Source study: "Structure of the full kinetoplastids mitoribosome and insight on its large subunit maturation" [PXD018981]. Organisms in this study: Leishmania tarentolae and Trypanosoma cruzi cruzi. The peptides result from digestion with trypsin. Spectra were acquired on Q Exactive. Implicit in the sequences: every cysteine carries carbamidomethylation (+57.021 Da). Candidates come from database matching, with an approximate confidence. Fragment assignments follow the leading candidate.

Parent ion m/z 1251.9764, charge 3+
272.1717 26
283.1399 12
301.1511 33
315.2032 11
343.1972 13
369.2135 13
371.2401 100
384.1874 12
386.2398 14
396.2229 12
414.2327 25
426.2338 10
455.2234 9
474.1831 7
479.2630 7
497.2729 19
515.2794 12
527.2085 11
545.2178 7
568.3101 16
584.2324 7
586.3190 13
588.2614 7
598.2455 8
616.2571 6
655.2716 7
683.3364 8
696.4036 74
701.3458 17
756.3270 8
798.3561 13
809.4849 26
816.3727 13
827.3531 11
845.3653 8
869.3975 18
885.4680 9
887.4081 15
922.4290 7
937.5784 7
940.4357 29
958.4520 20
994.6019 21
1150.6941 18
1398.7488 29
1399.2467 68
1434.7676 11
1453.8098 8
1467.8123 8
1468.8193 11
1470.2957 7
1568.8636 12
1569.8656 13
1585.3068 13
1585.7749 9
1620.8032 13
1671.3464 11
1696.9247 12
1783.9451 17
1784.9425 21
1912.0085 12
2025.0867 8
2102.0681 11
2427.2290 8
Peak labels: {"272.1717": "y2", "283.1399": "internal TQA-H2O", "301.1511": "internal TQA", "315.2032": "a4", "343.1972": "b4", "371.2401": "y3", "386.2398": "a5", "396.2229": "b5-H2O", "414.2327": "b5", "497.2729": "b6-H2O", "515.2794": "b6", "568.3101": "b7-H2O", "586.3190": "b7", "683.3364": "b8-H2O", "696.4036": "y6", "701.3458": "b8", "798.3561": "b9-H2O", "809.4849": "y7", "816.3727": "b9", "869.3975": "b10-H2O", "887.4081": "b10", "937.5784": "y8", "940.4357": "b11-H2O", "958.4520": "b11", "994.6019": "y9", "1150.6941": "y11", "1398.7488": "y28++", "1399.2467": "y28++ iso1", "1467.8123": "y14", "1468.8193": "y14 iso1", "1568.8636": "y15", "1569.8656": "y15 iso1", "1696.9247": "y17", "1783.9451": "y18", "1784.9425": "y18 iso1", "1912.0085": "y19", "2025.0867": "y20"}
Candidate peptides:
- LTGAATADDAAPSSTVTQALQSGATSTEGVGKLPLDVPR [0.99]
Theoretical neutral mass: 3752.9068 Da
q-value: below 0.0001
Source protein: Mitochondrial small ribosomal subunit Rsm22 (LtaPh_2403200, A0A640KIN5)
Residues: 718-756
Neutral mass: 3752.907 Da